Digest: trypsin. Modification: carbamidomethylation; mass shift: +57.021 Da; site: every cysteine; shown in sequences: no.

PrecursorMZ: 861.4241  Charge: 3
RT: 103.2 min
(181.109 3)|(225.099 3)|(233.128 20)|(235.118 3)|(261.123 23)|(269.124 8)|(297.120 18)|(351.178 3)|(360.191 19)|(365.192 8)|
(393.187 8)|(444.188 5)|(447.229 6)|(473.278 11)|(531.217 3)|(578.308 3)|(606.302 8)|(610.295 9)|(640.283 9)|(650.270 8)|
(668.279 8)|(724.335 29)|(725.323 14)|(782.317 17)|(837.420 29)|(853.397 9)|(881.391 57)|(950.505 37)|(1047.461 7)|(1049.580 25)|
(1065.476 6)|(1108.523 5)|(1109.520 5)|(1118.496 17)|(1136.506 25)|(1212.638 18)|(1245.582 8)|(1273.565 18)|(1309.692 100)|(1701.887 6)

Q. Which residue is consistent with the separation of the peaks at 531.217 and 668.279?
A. The step is 137.062; histidine (H) has residue mass 137.059 and matches it.

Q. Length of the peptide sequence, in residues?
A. Length: 25 residues.

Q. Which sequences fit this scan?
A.
#1 [Gln->pyro-Glu]-QGGAFSHGGVPSAHPYVLLNYTGNR - high, 99%

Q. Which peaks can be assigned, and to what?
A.
- 225.10: internal SH
- 233.13: internal PY-CO
- 235.12: internal HP
- 261.12: internal PY
- 269.12: a4
- 297.12: b4
- 351.18: internal HGGV
- 360.19: internal PYV
- 393.19: internal PSAH
- 444.19: b5
- 447.23: y4
- 473.28: internal PYVL
- 531.22: b6
- 610.30: y5
- 640.28: a7
- 650.27: b7-H2O
- 668.28: b7
- 724.34: y6
- 782.32: b9
- 837.42: y7
- 853.40: a10
- 881.39: b10
- 950.51: y8
- 1047.46: b12-H2O
- 1049.58: y9
- 1065.48: b12
- 1108.52: a13
- 1109.52: a13 isotope
- 1118.50: b13-H2O
- 1136.51: b13
- 1212.64: y10
- 1245.58: a14
- 1273.57: b14
- 1309.69: y11

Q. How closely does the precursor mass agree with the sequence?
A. Using the theoretical m/z of 861.4227, one obtains an error of +1.6 ppm.

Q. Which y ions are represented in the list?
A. y4, y5, y6, y7, y8, y9, y10 and y11.